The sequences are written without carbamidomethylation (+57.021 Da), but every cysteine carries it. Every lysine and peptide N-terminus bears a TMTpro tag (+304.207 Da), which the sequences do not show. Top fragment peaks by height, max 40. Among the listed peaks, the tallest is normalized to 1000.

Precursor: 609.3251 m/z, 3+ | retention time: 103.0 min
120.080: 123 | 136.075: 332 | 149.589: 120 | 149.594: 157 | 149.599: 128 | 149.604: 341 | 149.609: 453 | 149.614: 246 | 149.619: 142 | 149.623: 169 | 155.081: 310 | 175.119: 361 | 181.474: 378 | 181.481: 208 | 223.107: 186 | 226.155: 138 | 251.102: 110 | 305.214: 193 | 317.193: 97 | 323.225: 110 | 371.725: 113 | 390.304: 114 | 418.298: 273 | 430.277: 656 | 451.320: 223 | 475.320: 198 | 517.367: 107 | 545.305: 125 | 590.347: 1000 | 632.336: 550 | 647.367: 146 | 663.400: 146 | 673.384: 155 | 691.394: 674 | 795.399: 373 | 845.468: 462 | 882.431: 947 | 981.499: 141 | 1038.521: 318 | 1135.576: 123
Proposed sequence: LGDTPGVSYSDIAAR, confident, 99%
Modifications: only the fixed ones
Calculated mass: 1824.9542 Da
Cleavages seen: 13 of 14
Neutral mass: 1824.953 Da
Explained peaks: y1 175.119; y3 317.193; y4 430.277; y5 545.305; y6 632.336; y7 795.399; y8 882.431; y9 981.499; y10 1038.521; y11 1135.576; b1 418.298; b2 475.320; b3 590.347; b4 691.394; b6 845.468; b4-H2O 673.384; a1 390.304; a4 663.400; internal PG 155.081; internal SY-CO 223.107; internal SY 251.102; Imm-Y 136.075; intact tag 305.214

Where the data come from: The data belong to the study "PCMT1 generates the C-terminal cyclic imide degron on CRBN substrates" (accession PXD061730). The study covers Homo sapiens and Mus musculus. Sample conditions: run type: fraction series; material: hippocampus; tmt channels: wild type and Crbn knockout mice (4 each); fraction: 4. Proteins were cut into peptides with trypsin. Data were collected with HCD fragmentation on Orbitrap Eclipse.